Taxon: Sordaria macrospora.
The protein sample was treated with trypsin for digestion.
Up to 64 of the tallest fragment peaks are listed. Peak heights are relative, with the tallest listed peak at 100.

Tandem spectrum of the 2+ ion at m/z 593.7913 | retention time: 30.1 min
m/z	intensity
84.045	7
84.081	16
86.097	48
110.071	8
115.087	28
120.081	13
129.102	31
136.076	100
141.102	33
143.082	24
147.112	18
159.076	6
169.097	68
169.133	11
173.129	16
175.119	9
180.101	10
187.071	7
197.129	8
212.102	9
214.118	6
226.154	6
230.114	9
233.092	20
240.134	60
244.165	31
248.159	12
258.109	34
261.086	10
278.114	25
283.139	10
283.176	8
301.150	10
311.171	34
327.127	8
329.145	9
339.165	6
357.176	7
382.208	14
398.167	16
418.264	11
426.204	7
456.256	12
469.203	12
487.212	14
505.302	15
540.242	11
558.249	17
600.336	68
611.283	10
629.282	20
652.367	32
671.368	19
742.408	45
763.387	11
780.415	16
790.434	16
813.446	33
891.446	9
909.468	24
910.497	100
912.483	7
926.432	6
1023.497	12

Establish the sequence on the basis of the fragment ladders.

The neutral mass is 1185.568 Da for the 2+ precursor at m/z 593.7913.

y series, C-terminal end first, starting from the mass of water plus a proton (19.018):
y1 147.112: +128.094 = K
y2 248.159: +101.047 = T
y4 418.264: +170.105 = a gap that could be A + V, or G + L/I
y5 505.302: +87.038 = S
y6 652.367: +147.065 = F
y7 780.415: +128.048 = Q
y8 909.468: +129.053 = E
y9 1023.497: +114.029 = N
Intact peptide (MH+) less the final y ion: 163.08 = Y

The steps fix YNEQFS[170.105 Da]TK, where a mass stands for residues that they leave open.

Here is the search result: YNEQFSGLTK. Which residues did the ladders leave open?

170.105: GL, 170.106 by calculation
The whole peptide comes to 1185.567 Da, against 1185.568 measured.

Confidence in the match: confident, 99%
Peak assignments:
Imm-E-H2O	84.045
Imm-K-NH3	84.081
Imm-L/I	86.097
Imm-F	120.081
y1-H2O	129.102
Imm-Y	136.076
y1	147.112
y2	248.159
b2-NH3	261.086
b2	278.114
y7-NH3++	382.208
y4	418.264
y5	505.302
y6	652.367
y7-NH3	763.387
y7	780.415
y8-H2O	891.446
y8	909.468
y9	1023.497
Probable second peptide in the scan: AADASAAAPAAPAAAPTSAPK, 3+, precursor 593.31. Ions: b2 143.082, y2 244.165, b3 258.109, b4 329.145, b6 487.212, b7 558.249, y6 600.336, b8 629.282, y7 671.368, y8 742.408, y9 813.446, y10 910.497